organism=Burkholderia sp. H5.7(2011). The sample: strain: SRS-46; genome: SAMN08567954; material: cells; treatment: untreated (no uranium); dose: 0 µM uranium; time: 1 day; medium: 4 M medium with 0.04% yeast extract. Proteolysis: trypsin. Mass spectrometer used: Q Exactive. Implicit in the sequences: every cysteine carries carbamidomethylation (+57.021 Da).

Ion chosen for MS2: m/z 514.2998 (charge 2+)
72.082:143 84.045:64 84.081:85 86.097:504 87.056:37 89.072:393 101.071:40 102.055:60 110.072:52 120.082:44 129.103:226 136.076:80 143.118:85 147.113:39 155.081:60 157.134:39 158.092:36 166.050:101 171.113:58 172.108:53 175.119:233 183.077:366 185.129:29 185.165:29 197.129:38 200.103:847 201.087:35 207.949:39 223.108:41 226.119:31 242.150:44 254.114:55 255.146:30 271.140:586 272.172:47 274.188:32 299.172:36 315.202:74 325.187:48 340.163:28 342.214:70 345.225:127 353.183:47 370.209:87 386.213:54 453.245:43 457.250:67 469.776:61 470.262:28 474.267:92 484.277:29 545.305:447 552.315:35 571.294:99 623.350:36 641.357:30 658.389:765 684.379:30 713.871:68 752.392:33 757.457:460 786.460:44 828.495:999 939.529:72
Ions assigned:
828.495 → y8
200.103 → b2
658.389 → y6
271.140 → b3
86.097 → L/I immonium
757.457 → y7
545.305 → y5
183.077 → b2-NH3
175.119 → y1
72.082 → V immonium
345.225 → y3
474.267 → y4
370.209 → b4
143.118 → internal AV-CO
939.529 → y9-NH3
342.214 → a4
84.045 → E-H2O immonium
469.776 → y9-H2O++
102.055 → E immonium
171.113 → internal AV
254.114 → b3-NH3
172.108 → a2
353.183 → b4-NH3
101.071 → Q immonium
157.134 → internal IA-CO
158.092 → y1-NH3
299.172 → internal QAV
201.087 → internal AE
274.188 → y2
641.357 → y6-NH3
185.129 → internal IA
470.262 → y9-NH3++
Best hit: AQAVIAEAVR
Estimated confidence: 99%
Not ruled out: none close
Modified residues: none; Intensity explained: 76%; Neutral mass: 1026.585 Da